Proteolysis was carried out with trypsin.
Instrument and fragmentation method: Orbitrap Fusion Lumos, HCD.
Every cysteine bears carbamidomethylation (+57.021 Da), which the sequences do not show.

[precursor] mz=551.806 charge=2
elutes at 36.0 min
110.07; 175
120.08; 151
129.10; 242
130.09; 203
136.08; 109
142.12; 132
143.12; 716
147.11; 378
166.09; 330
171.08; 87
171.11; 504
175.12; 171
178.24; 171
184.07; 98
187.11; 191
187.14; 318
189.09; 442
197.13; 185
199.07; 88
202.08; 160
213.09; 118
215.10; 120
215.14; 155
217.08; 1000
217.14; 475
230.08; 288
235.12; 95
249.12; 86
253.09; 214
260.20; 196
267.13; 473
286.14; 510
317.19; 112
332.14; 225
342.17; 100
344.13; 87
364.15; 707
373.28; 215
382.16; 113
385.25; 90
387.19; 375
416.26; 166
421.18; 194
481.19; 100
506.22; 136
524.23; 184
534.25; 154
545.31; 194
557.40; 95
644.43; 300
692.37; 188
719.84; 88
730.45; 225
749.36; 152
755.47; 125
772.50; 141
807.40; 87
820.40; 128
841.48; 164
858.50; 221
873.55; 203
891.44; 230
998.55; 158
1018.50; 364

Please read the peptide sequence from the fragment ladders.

Precursor m/z 551.806 at 2+ works out to 1101.597 Da neutral mass.

y series read C-terminus first; origin at water plus a proton (19.018):
y1 147.11: +128.09 = K
y2 260.20: +113.09 = L/I
y3 373.28: +113.08 = L/I
y5 557.40: +184.12 = a gap that could be A + L/I
y6 644.43: +87.03 = S
y7 772.50: +128.07 = Q
y8 873.55: +101.05 = T
What remains between the final y ion and the whole peptide (MH+)? 229.05 = a gap that could be D + N

These singly charged ions give only part of the sequence: {229.05}TQS{184.12}LLK. Read L as L or I.

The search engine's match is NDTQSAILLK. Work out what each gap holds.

229.05: ND, 229.070 by calculation
184.12: AI, 184.121 by calculation
Whole peptide: calculated 1101.603 Da, measured 1101.597.

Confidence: 90%
Annotated peaks: 147.11 is y1+; 644.43 is y6+; 230.08 is b2+; 129.10 is y1-H2O+; 373.28 is y3+; 130.09 is y1-NH3+; 873.55 is y8+; 260.20 is y2+; 202.08 is a2+; 772.50 is y7+; 755.47 is y7-NH3+; 557.40 is y5+